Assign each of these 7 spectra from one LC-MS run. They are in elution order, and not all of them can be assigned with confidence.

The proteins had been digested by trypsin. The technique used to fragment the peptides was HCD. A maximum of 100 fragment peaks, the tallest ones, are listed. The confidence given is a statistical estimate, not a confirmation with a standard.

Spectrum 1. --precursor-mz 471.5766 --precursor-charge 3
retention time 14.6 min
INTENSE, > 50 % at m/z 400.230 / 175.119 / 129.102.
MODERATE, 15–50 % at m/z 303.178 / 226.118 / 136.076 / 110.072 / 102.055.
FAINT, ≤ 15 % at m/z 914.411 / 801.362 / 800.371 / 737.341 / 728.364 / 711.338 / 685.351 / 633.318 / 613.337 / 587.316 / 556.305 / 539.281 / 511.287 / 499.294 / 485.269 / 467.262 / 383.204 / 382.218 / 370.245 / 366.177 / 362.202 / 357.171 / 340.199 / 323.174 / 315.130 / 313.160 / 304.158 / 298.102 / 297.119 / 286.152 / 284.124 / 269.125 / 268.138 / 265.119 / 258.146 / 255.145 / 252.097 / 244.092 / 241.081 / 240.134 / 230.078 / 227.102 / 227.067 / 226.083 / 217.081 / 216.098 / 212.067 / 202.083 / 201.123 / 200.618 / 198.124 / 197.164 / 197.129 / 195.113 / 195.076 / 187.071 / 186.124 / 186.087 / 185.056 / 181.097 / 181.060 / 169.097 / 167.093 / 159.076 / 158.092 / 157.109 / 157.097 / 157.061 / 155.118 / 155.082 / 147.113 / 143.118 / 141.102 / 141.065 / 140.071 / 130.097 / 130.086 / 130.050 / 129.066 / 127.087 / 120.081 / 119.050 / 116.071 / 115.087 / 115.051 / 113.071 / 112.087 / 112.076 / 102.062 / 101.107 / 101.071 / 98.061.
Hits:
* KIQN(deam)AEDNVPQR - 85%
* KIQ(deam)NAEDNVPQR - 10%
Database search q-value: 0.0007; Neutral mass: 1411.708 Da
Fragment assignments for the first candidate: 101.071 immonium Q | 101.107 a1 | 102.055 immonium E | 112.087 immonium R-NH3 | 157.109 y1-H2O | 158.092 y1-NH3 | 175.119 y1 | 200.618 y3++ | 201.123 y3++ isotope | 286.152 y2-NH3 | 303.178 y2 | 315.130 int QN(deam)A | 370.245 b3 | 382.218 y3-H2O | 383.204 y3-NH3 | 400.230 y3 | 467.262 b4-H2O | 485.269 b4 | 499.294 y4 | 539.281 b5-NH3 | 556.305 b5 | 613.337 y5 | 685.351 b6 | 711.338 y6-NH3 | 728.364 y6 | 800.371 b7 | 914.411 b8

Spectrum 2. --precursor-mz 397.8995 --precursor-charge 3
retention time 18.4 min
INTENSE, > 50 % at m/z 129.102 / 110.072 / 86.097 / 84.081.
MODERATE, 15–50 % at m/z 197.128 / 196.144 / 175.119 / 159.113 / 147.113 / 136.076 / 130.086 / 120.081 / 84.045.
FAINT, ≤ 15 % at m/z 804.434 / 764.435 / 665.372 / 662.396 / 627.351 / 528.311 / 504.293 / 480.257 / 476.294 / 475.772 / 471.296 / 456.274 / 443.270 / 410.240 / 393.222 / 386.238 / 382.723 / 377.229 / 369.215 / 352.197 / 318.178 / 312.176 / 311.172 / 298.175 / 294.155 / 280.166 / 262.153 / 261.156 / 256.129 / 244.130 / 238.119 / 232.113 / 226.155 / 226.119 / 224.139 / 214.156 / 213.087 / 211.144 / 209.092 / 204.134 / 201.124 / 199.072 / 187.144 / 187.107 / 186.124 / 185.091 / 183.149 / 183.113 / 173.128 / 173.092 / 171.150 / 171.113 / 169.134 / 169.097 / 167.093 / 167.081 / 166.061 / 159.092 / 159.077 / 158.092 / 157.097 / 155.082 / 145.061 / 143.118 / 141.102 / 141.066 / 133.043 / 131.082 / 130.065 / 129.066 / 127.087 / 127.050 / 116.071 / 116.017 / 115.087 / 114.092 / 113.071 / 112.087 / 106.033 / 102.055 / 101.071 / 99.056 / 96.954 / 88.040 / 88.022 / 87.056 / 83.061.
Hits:
* QLSVVH(cam)PINK - 70%
Neutral mass: 1190.677 Da
Fragment assignments: 84.045 immonium Q-NH3 | 84.081 immonium K-NH3 | 86.097 immonium L/I | 87.056 immonium N | 101.071 a1 | 110.072 immonium H | 129.102 y1-H2O | 130.086 y1-NH3 | 131.082 y2++ | 147.113 y1 | 214.156 a2 | 224.139 b2-H2O | 244.130 y2-NH3 | 261.156 y2 | 311.172 b3-H2O | 352.197 b6-H2O++ | 382.723 y6++ | 393.222 int VVH(cam) | 410.240 b4-H2O | 471.296 y4 | 475.772 y8++ | 480.257 int SVVH(cam) | 504.293 int VH(cam)PI | 665.372 y5 | 764.435 y6

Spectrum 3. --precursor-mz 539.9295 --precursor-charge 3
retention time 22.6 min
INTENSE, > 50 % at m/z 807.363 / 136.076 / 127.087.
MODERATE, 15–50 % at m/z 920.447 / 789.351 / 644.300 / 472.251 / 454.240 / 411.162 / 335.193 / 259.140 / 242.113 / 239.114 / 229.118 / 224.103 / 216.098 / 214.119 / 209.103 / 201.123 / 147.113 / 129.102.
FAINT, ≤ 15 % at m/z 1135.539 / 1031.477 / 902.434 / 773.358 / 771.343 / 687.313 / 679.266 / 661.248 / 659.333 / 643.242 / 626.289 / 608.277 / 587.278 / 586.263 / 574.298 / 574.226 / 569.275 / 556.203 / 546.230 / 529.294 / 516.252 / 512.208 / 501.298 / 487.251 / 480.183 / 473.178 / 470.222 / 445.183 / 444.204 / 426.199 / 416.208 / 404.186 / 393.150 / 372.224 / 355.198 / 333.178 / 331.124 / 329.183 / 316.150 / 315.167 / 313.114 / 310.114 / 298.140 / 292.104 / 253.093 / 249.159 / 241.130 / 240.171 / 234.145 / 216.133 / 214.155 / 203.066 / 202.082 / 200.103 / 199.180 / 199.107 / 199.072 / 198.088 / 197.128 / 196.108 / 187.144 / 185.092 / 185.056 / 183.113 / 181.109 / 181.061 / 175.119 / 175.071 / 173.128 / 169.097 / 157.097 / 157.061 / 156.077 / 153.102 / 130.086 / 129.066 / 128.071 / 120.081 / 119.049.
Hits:
* RGMAIEDPSSPC(pam)GVK - 35%
Neutral mass: 1616.767 Da
Fragment assignments: 129.102 y1-H2O | 130.086 y1-NH3 | 147.113 y1 | 416.208 b4 | 470.222 b9-H2O++ | 501.298 a5 | 529.294 b5 | 574.298 y5 | 644.300 y6-NH3 | 773.358 b7

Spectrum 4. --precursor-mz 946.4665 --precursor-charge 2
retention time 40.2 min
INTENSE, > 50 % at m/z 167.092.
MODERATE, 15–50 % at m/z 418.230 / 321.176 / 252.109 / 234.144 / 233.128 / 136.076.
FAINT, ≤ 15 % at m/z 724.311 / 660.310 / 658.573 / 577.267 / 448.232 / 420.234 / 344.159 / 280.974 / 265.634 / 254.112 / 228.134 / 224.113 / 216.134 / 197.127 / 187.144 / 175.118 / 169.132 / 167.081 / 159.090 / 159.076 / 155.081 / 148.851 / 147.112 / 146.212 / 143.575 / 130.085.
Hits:
* (cam)-HGPVEM(ox)PYTLLYPSSK - 45%
* H(cam)GPVEM(ox)PYTLLYPSSK - 30%
Neutral mass: 1890.918 Da
Fragment assignments for the first candidate: 130.085 y1-NH3 | 136.076 immonium Y | 147.112 y1 | 155.081 int GP | 167.092 a1 | 169.132 int PV-CO | 197.127 int PV | 216.134 y2-H2O | 224.113 a2 | 234.144 y2 | 252.109 b2 | 321.176 y3 | 418.230 y4 | 420.234 a4 | 448.232 b4 | 577.267 b5 | 660.310 b6-CH4SO | 724.311 b6

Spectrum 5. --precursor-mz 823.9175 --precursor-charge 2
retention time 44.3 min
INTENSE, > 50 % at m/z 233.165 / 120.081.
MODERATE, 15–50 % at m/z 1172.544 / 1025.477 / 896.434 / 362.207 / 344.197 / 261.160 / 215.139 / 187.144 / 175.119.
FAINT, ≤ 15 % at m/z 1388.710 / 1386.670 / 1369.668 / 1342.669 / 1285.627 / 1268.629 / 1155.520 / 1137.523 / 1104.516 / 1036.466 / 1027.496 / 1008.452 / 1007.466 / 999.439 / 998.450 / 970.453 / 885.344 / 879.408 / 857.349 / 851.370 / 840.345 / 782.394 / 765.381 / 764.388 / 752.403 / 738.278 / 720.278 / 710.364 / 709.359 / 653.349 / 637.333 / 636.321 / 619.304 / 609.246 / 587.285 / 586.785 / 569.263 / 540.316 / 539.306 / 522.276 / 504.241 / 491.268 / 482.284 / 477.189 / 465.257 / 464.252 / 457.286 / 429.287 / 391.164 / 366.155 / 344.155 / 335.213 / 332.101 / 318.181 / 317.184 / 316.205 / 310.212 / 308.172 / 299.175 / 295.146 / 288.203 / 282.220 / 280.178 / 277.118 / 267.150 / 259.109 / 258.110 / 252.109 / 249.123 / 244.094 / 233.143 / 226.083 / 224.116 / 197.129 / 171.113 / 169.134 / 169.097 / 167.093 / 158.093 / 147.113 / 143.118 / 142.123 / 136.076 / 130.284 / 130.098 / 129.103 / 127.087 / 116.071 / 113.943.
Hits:
* FLTLFENENGH(cam)IR - 90%
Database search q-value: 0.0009; Neutral mass: 1645.820 Da
Fragment assignments: 120.081 immonium F | 158.093 y1-NH3 | 175.119 y1 | 187.144 int LT-CO | 197.129 int LT-H2O | 215.139 int LT | 224.116 int GH(cam)-CO | 226.083 int EN-H2O | 233.165 a2 | 244.094 int EN | 249.123 int FE-CO | 252.109 int GH(cam) | 259.109 int FE-H2O | 261.160 b2 | 277.118 int FE | 280.178 int H(cam)I-CO | 288.203 y2 | 308.172 int H(cam)I | 344.197 b3-H2O | 362.207 b3 | 366.155 int NGH(cam) | 391.164 int FEN | 457.286 b4-H2O | 465.257 y3-NH3 | 482.284 y3 | 504.241 y8-H2O++ | 522.276 y4-NH3 | 539.306 y4 | 636.321 y5-NH3 | 653.349 y5 | 782.394 y6 | 879.408 y7-NH3 | 896.434 y7 | 1007.466 y8-H2O | 1008.452 y8-NH3 | 1025.477 y8 | 1155.520 y9-NH3 | 1172.544 y9 | 1285.627 y10 | 1386.670 y11

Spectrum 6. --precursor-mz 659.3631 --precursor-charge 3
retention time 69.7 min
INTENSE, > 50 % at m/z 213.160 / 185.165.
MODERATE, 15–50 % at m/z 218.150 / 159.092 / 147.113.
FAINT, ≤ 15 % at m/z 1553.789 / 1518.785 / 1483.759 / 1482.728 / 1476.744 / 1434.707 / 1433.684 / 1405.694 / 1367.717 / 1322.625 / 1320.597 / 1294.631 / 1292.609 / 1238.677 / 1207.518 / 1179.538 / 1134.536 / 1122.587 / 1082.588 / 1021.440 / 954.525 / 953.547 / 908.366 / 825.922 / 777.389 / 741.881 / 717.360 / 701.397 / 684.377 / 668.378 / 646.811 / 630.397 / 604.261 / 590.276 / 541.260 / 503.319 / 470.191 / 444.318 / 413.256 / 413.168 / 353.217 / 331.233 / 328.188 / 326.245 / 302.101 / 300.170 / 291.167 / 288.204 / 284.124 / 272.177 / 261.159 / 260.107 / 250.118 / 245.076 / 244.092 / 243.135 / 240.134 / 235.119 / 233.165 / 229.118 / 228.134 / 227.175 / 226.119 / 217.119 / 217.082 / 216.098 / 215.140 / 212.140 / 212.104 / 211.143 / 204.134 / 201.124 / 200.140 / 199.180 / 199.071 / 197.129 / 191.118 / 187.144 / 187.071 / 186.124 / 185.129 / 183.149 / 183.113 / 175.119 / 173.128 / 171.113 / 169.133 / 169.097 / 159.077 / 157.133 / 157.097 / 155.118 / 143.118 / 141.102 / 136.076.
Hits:
* VILPADEGVESTIWLLAK and a sodium ion in place of a proton (+21.982 Da), position not fixed by the fragments - 90%
Neutral mass: 1975.067 Da
Fragment assignments: 141.102 int PA-CO | 147.113 y1 | 157.097 int GV | 157.133 int LA-CO | 159.077 int AD-CO | 159.092 immonium W | 169.097 int PA | 183.149 int LP-CO | 185.129 int LA | 185.165 a2 | 187.071 int AD | 187.144 int TI-CO | 197.129 int TI-H2O | 199.180 int IL-CO | 200.140 y2-H2O | 201.124 y2-NH3 | 211.143 int LP | 213.160 b2 | 215.140 int TI | 217.082 int DE-CO | 218.150 y2 | 227.175 int IL | 245.076 int DE | 272.177 int IW-CO | 284.124 int PAD | 300.170 int IW | 302.101 int DEG | 326.245 b3 | 331.233 y3 | 413.168 int PADE | 413.256 int IWL | 444.318 y4 | 470.191 int PADEG | 630.397 y5 | 741.881 y13++ | 777.389 y14++ | 825.922 y15++ | 1082.588 y9 | 1238.677 y11 | 1367.717 y12 | 1553.789 y14

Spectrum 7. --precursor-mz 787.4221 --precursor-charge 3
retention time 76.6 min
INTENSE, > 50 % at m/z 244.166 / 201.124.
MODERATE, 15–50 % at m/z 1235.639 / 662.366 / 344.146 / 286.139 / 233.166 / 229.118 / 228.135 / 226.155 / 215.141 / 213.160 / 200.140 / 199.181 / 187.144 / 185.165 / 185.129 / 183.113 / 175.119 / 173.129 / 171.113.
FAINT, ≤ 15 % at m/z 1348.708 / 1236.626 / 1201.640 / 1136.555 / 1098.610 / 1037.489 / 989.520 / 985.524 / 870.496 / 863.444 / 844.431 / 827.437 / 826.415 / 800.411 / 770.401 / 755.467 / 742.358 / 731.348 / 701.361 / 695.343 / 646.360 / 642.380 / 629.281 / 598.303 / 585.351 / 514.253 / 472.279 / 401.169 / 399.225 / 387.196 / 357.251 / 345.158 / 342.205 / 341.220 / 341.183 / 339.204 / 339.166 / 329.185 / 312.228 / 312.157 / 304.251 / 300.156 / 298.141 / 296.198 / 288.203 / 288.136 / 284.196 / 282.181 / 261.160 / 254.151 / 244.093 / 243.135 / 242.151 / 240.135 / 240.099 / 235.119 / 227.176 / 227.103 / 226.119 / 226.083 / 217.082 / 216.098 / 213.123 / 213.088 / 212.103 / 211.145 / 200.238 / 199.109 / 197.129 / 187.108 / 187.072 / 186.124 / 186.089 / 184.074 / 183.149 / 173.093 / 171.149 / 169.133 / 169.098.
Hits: unknown
Neutral mass: 2359.244 Da